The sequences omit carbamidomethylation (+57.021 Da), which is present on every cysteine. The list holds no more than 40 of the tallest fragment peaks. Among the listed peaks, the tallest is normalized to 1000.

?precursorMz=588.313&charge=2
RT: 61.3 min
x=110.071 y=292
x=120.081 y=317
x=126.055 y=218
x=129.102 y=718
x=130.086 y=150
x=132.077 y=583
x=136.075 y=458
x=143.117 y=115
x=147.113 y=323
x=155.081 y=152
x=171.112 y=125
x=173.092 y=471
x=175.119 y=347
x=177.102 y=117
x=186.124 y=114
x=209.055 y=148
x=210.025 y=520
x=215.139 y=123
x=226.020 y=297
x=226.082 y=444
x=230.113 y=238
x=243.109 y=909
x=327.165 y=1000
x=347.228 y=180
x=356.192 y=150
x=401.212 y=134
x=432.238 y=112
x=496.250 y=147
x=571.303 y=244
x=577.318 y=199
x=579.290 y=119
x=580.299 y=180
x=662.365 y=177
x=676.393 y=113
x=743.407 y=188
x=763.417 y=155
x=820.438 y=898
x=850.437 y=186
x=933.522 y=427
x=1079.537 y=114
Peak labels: y1-H2O = 129.102, y1-NH3 = 130.086, y1 = 147.113, b2-NH3 = 226.082, b2 = 243.109, y3 = 347.228, b3 = 356.192, y5 = 577.318, y6 = 676.393, y7 = 763.417, y8 = 820.438, y9 = 933.522
First choice: NQIGSVTESIK
Chance of being right: 99%
Modifications: none
Theoretical neutral mass: 1174.6194 Da
Backbone bonds with an ion: 7 of 10
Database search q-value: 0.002
Neutral mass: 1174.611 Da
Peptide ends: one end was not made by the enzyme
Residues the ladder does not order: N1-Q2, T7-E8, S9-I10

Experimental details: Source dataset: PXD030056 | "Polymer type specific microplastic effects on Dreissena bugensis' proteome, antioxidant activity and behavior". The analysed material came from Dreissena rostriformis bugensis. Digestive gland lysed in urea/thiourea/CHAPS buffer, sonicated, reduced, alkylated and trypsin-digested in solution; nano-LC on PepMap C18 (50 cm) with 170 min gradient; Q Exactive HF-X data-dependent acquisition, top 15. Experimental condition: material: digestive gland. Protein cleavage by trypsin. These spectra were measured on Q Exactive HF-X.